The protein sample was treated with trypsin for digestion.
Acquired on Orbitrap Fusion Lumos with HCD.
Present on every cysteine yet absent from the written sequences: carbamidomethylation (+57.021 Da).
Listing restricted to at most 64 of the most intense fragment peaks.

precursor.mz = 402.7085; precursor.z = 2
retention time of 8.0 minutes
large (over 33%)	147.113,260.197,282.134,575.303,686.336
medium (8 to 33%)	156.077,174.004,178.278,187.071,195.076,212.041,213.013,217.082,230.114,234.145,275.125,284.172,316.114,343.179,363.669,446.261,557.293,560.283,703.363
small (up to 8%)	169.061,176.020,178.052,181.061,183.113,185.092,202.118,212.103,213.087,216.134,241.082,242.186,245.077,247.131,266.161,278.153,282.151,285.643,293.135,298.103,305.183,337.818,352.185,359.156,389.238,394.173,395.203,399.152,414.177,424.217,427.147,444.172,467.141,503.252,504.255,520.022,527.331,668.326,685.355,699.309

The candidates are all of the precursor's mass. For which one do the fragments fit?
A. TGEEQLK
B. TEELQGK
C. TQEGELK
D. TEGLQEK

Selected: C, TQEGELK. The b and y ions that match come to 4 for A, 3 for B, 9 for C and 3 for D.

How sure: very high
Assignments: 147.113 = y1, 169.061 = internal EG-18, 187.071 = internal EG, 202.118 = a2, 212.103 = b2-18, 213.087 = b2-17, 230.114 = b2, 242.186 = y2-18, 260.197 = y2, 298.103 = internal EGE-18, 316.114 = internal EGE, 343.179 = y6-18^2+, 352.185 = y6^2+, 359.156 = b3, 389.238 = y3, 399.152 = b4-17, 444.172 = internal QEGE, 446.261 = y4, 557.293 = y5-18, 575.303 = y5, 685.355 = y6-18, 686.336 = y6-17, 703.363 = y6